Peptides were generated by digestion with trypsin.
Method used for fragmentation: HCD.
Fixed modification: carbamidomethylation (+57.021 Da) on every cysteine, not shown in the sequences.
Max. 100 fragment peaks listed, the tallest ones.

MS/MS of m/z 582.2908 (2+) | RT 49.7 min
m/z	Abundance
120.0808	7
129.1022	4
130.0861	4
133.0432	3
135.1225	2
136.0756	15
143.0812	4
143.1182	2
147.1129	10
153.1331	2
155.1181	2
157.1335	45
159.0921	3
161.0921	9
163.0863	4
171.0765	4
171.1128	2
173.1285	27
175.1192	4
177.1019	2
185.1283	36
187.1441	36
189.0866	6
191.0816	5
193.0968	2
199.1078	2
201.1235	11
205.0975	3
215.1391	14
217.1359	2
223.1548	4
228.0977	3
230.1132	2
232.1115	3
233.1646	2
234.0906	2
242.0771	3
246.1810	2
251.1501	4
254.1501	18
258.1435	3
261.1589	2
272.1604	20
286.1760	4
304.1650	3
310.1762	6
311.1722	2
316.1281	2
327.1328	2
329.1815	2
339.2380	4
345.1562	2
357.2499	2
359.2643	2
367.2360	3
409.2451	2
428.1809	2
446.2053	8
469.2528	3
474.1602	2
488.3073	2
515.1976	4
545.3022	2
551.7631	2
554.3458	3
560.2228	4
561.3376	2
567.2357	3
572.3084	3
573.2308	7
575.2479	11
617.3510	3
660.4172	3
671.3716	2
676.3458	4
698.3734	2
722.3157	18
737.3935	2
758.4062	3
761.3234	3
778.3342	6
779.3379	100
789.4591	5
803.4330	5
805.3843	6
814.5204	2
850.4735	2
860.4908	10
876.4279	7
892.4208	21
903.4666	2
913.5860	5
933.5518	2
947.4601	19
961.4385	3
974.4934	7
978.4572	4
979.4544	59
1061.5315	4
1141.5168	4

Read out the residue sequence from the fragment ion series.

Converting the precursor at m/z 582.2908 (2+) to neutral mass gives 1162.567 Da.

y ions, from the C-terminus, starting at water plus a proton (19.018):
y2 345.1562: +326.1384 = a mass that would fit Y + Y
y3 446.2053: +101.0491 = T
y4 575.2479: +129.0426 = E
y5 722.3157: +147.0678 = F
y6 779.3379: +57.0222 = G
y7 892.4208: +113.0829 = L/I
Last y -> MH+ (whole peptide): 271.15 = an unresolved gap

Starting from a proton (1.007), the b series reads from the N-terminus:
b2 185.1283: +184.1210 = a gap that could be A + L/I
b3 272.1604: +87.0321 = S
b? 979.4544: +707.2940 = an unresolved gap
Step from the final b ion to the whole peptide (MH+ - H2O): 166.11 = R(+10.01)

b 979.4544 plus y 345.1562 differs from the neutral mass plus two protons by 160.03 = C(+57.02)

Together the steps give [184.1210]SLGFETCR[Label:13C(6)15N(4)], with each open stretch written as its mass. L stands for leucine or isoleucine, which have the same mass.

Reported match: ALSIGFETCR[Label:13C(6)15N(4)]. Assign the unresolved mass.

The gap of 184.1210 is AL, calculated 184.121.
Whole peptide: calculated 1162.568 Da, measured 1162.567.

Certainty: 99%
Ion assignments: y(2) +CR[Label:13C(6)15N(4)] = 345.1562, y(3) +T = 446.2053, y(4) +E = 575.2479, y(5) +F = 722.3157, y(6) +G = 779.3379, y(7) +I = 892.4208, b(2) +AL = 185.1283, b(3) +S = 272.1604, b(9) = 979.4544, y(6)-H2O = 761.3234, b(3)-H2O = 254.1501, b(4)-H2O = 367.2360, b(9)-H2O = 961.4385, a(2) = 157.1335, int IG-CO = 143.1182, int IG = 171.1128, int LS-CO = 173.1285, int GF-CO = 177.1019, int LS = 201.1235, int GF = 205.0975, int SIG = 258.1435, Imm-F = 120.0808, Imm-C(cam) = 133.0432